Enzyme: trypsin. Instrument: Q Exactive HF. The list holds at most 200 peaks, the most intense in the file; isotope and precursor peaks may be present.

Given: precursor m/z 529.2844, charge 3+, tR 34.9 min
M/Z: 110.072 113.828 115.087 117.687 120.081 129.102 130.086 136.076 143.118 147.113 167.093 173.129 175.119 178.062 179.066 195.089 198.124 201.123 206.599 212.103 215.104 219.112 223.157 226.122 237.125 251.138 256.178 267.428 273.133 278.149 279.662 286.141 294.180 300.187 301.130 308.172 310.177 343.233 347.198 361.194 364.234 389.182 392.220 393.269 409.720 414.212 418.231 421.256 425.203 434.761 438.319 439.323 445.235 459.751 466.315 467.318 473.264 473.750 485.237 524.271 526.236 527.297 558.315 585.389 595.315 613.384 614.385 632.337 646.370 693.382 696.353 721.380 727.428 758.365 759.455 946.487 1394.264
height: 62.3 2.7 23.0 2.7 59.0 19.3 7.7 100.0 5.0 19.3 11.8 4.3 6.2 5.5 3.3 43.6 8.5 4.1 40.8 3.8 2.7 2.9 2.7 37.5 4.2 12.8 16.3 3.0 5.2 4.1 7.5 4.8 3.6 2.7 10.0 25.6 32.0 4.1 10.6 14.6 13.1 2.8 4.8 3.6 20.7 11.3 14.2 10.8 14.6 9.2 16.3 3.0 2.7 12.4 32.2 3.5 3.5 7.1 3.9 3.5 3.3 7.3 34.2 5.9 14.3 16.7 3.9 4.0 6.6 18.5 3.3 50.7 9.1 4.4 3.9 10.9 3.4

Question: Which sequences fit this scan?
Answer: RVPLFNTYAVDYK, 99%

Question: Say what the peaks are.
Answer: 136.076 (imm. Y) | 120.081 (imm. F) | 466.315 (b4) | 310.177 (y2) | 129.102 (y1-H2O) | 147.113 (y1) | 613.384 (b5) | 438.319 (a4) | 256.178 (b2) | 425.203 (y3) | 595.315 (y5) | 727.428 (b6) | 130.086 (y1-NH3) | 585.389 (a5) | 286.141 (internal AVD) | 614.385 (b5 iso1) | 524.271 (y4) | 467.318 (b4 iso1) | 439.323 (a4 iso1)

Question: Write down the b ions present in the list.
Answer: b2, b4, b5 and b6.

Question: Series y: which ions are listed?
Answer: y1, y2, y3, y4 and y5.

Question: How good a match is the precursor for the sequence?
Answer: The calculated value is m/z 529.2840, and the resulting error is +0.8 ppm.